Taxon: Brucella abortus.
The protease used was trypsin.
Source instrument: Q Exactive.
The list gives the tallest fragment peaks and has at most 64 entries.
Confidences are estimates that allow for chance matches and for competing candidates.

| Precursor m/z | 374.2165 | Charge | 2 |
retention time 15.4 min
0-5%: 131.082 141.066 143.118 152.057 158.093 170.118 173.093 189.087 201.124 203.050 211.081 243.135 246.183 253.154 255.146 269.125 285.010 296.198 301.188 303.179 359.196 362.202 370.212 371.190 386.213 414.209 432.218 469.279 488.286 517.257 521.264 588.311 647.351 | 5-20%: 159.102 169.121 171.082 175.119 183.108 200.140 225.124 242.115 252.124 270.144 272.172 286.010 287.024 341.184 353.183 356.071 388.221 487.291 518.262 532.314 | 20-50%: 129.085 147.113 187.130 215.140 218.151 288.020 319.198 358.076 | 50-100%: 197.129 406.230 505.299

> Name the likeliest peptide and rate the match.
EIVSTAK, very high, 99%

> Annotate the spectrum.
[(147.11, "y1"), (173.09, "internal TA"), (189.09, "internal ST"), (200.14, "y2-H2O"), (201.12, "y2-NH3"), (215.14, "a2"), (218.15, "y2"), (225.12, "b2-H2O"), (243.14, "b2"), (253.15, "y5 2+"), (301.19, "y3-H2O"), (319.20, "y3"), (359.20, "internal VSTA"), (388.22, "y4-H2O"), (406.23, "y4"), (487.29, "y5-H2O"), (505.30, "y5")]

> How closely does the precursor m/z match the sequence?
+1.4 ppm, based on a calculated m/z of 374.2160.

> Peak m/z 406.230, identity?
m/z 406.230 is labelled y4, which refers to the last 4 residues (STAK), charge 1+.

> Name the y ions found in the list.
y1, y2, y3, y4 and y5.